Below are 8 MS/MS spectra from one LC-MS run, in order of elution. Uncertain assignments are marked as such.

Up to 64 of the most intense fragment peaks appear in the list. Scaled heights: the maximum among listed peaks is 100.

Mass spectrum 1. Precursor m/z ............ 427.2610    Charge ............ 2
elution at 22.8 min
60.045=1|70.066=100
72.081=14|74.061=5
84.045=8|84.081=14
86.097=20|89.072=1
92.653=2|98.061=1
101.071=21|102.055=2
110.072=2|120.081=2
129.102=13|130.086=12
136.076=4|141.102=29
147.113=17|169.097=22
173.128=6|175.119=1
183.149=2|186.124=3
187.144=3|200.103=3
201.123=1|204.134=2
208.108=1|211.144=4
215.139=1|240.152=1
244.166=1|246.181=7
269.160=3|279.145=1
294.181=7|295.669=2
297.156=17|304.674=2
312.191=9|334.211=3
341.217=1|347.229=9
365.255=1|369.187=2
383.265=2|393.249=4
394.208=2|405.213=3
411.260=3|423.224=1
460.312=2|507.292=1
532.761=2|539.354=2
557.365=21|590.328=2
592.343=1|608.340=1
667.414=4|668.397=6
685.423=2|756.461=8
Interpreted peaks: y1 (147.11); y2 (246.18); y3 (347.23); y4 (460.31); y5 (557.37); y6 (685.42); y7 (756.46); b2 (169.10); b3 (297.16); b4 (394.21); b5 (507.29); b6 (608.34); y1-H2O (129.10); y1-NH3 (130.09); y5-H2O (539.35); y6-H2O (667.41); y6-NH3 (668.40); y6-H2O++ (334.21); b3-H2O (279.15); b6-H2O (590.33); a2 (141.10); a3 (269.16); internal TV-CO (173.13); internal PL-CO (183.15); internal LT-CO (187.14); internal AQ (200.10); internal TV (201.12); internal PL (211.14); internal LT (215.14); internal PLT-H2O (294.18); internal PLT (312.19); internal PLTV (411.26); P immonium (70.07); V immonium (72.08); T immonium (74.06); Q-NH3 immonium (84.05); K-NH3 immonium (84.08); L/I immonium (86.10); Q immonium (101.07)
Suggested sequence: PAQPLTVK, probability 99%
Error: +0.6 ppm

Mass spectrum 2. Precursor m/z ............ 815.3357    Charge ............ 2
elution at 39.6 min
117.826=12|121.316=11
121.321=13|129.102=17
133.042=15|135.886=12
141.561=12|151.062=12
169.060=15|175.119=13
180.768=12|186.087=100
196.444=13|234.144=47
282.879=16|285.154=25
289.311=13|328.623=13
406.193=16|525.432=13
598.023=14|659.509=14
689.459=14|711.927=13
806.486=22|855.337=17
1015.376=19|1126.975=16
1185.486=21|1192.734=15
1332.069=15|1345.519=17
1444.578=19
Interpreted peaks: y2 (234.14); y4 (406.19); y9 (1015.38); y11 (1185.49); y12 (1345.52); y13 (1444.58); b2 (186.09); b3 (285.15); y1-H2O (129.10); b2-NH3 (169.06); C(cam) immonium (133.04)
Suggested sequence: GQVC(cam)GLC(cam)GNYDGN(deam)SK, probability 98%
Error: +0.6 ppm

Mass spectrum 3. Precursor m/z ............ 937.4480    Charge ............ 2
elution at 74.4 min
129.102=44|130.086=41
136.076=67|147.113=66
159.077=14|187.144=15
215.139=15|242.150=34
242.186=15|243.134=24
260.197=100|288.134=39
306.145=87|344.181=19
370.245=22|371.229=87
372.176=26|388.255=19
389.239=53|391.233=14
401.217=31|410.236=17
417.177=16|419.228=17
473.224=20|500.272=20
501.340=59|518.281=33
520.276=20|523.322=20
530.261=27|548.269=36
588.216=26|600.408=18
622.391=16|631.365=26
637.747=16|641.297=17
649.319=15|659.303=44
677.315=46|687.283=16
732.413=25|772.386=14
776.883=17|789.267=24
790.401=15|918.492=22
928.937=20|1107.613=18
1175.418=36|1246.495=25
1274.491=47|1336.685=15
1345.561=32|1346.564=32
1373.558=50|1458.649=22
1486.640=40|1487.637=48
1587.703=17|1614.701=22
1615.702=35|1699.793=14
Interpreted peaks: y1 (147.11); y2 (260.20); y3 (388.26); y4 (501.34); y5 (600.41); y13 (1336.69); y15++ (776.88); b2 (159.08); b7 (789.27); b12 (1175.42); b13 (1274.49); b14 (1373.56); b15 (1486.64); b16 (1614.70); y1-H2O (129.10); y1-NH3 (130.09); y2-H2O (242.19); y3-H2O (370.25); y3-NH3 (371.23); a13 (1246.50); a14 (1345.56); a15 (1458.65); p-NH3++ (928.94); Y immonium (136.08); a14 iso1 (1346.56); b15 iso1 (1487.64); b16 iso1 (1615.70)
Suggested sequence: ASYDTNDSGGNAVVLQLK with a sodium ion in place of a proton (+21.982 Da); the site is not settled, probability 90%

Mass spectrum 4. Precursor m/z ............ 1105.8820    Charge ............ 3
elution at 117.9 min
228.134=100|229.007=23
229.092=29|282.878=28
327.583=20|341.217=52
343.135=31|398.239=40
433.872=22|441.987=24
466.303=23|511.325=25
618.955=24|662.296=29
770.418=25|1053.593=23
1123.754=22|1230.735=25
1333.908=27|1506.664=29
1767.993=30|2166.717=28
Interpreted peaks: b2 (228.13); b3 (341.22); b4 (398.24); b5 (511.33); b7 (770.42)
Suggested sequence: NIIGLQMGTNAGASQAGMTGYGRPRQIINNN(deam)P, probability 15%; else NIIGLQMGTNAGASQAGMTGYGRPRQIIN(deam)NNP, probability 15%; else NIIGLQMGTNAGASQAGMTGYGRPRQIINN(deam)NP, probability 10%; else NIIGLQMGTN(deam)AGASQAGMTGYGRPRQIINNNP, probability 10%; else something else, probability 50%

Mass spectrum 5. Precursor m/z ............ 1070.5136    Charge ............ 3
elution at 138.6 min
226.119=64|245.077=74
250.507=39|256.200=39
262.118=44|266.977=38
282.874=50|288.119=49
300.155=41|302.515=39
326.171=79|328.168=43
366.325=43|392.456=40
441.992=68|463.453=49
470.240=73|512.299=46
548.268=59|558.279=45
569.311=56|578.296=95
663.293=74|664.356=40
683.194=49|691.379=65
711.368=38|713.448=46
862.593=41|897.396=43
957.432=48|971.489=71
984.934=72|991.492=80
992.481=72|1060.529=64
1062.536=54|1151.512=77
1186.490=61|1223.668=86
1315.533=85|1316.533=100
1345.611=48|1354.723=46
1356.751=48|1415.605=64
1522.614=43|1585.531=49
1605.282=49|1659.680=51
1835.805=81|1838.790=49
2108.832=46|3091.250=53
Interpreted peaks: y6 (578.30); y7 (691.38); y11 (991.49); y12 (1151.51); b5 (512.30); b11 (1223.67); a3 (256.20)
Suggested sequence: IVAEVLEQNNLPGAIC(cam)SM(ox)TC(cam)GGADIGTAMAK at M+2, probability 45%; else IVAEVLEQNNLP(ox)GAIC(cam)SMTC(cam)GGADIGTAMAK at M+2, probability 15%; else something else, probability 40%
Too few site-determining ions to place the modification firmly.

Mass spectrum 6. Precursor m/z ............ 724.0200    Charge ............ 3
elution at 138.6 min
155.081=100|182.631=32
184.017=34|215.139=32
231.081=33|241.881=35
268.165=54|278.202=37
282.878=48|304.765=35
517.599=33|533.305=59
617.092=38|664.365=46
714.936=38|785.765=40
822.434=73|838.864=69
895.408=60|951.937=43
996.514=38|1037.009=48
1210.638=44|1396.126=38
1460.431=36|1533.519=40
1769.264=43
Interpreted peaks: y5 (533.31); y15++ (838.86); y16++ (895.41); y17++ (951.94); y19++ (1037.01); b2 (155.08); b3 (268.17)
Suggested sequence: PGILLGDEFPNFEADTTVGR with a sodium ion in place of a proton (+21.982 Da) (unlocalised), probability 40%; else something else, probability 60%

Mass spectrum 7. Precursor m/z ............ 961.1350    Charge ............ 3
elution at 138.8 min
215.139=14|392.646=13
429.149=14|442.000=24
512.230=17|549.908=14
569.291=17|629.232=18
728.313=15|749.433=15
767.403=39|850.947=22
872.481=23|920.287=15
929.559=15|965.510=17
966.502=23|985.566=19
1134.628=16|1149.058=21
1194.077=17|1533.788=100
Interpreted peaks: y6 (749.43); y8 (965.51); y13 (1533.79); y13++ (767.40); b2 (215.14); y17-H2O++ (966.50); internal PDEKV (569.29)
Suggested sequence: LTGAGWGGC(cam)AVSMVPDEKVESFLQSVR at M+1, probability 60%; else something else, probability 40%

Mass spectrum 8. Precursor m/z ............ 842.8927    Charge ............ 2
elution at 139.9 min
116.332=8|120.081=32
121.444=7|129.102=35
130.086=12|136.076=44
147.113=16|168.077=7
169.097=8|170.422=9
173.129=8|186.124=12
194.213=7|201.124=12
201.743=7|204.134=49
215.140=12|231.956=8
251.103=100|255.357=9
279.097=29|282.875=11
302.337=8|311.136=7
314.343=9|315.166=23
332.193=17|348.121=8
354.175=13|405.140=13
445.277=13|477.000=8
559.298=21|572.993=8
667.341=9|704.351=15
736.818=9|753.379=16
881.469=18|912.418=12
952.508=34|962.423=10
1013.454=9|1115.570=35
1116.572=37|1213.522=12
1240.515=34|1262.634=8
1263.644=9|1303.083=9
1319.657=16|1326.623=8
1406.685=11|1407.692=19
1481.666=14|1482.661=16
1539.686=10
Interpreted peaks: y1 (147.11); y2 (204.13); y3 (332.19); y4 (445.28); y6 (667.34); y8 (881.47); y9 (952.51); y10 (1115.57); y11 (1262.63); y12 (1319.66); y13 (1406.69); b2 (279.10); b11 (1240.52); b13 (1481.67); y1-H2O (129.10); y1-NH3 (130.09); y2-H2O (186.12); y3-NH3 (315.17); b3-H2O (348.12); b4-H2O (405.14); a2 (251.10); internal TI (215.14); F immonium (120.08); Y immonium (136.08); y10 iso1 (1116.57); y11 iso1 (1263.64); b13 iso1 (1482.66)
Suggested sequence: DYSGFYATIAELQGK plus a sodium ion in place of a proton (+21.982 Da), site not determined, probability 90%

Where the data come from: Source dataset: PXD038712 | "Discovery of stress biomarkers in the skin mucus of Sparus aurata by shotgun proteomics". Origin (species): Sparus aurata. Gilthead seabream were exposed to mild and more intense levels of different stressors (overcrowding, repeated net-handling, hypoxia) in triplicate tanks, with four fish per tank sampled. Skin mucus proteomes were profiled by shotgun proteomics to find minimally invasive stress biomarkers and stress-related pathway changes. Protease used: trypsin. Which instrument? Q Exactive.